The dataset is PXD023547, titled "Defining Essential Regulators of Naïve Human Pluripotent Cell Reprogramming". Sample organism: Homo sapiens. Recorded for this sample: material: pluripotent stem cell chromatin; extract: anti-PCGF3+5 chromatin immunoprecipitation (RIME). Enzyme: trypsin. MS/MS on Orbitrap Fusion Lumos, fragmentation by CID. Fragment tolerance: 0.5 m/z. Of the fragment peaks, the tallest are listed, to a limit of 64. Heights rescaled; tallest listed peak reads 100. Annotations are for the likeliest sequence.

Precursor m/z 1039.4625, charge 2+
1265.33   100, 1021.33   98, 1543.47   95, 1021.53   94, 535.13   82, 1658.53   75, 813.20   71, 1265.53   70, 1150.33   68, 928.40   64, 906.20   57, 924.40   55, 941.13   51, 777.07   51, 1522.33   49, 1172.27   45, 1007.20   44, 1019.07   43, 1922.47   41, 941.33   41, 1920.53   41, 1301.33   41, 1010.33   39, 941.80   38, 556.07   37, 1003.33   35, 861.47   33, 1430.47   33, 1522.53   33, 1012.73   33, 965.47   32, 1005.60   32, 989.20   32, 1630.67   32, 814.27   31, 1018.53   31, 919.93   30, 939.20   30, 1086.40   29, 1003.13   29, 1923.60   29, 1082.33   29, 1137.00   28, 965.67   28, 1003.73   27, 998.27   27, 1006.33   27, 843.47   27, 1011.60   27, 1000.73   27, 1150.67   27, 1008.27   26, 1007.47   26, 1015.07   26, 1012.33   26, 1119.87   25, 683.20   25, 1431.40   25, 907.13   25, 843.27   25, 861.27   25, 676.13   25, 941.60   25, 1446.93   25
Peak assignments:
  556.07 y4
  813.20 y6 +QE
  928.40 y7 +D
  1172.27 y9 +ED
  1301.33 y10 +E
  1430.47 y11 +E
  1543.47 y12 +I
  1658.53 y13 +D
  535.13 b2 +[TMTpro]-DD
  777.07 b4 +IE
  906.20 b5 +E
  1150.33 b7 +ED
  1265.33 b8 +D
  1522.33 b10 +QE
  814.27 y6 13C
  907.13 b5 13C
  1431.40 y11 13C
Top candidate: [TMTpro]-DDIEEEDDQEAYFR (very strong)
Modified residues: a TMTpro tag on the N-terminus
Calculated monoisotopic mass: 2076.9085 Da
Precursor error: +1.0 ppm
Share of listed intensity explained: 37%
Cleavages seen: 8 of 13
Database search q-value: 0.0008
Species: Homo sapiens
Precursor neutral mass: 2076.910 Da
Stretches of unproven order: E6-D7, Q9-E10, A11-R14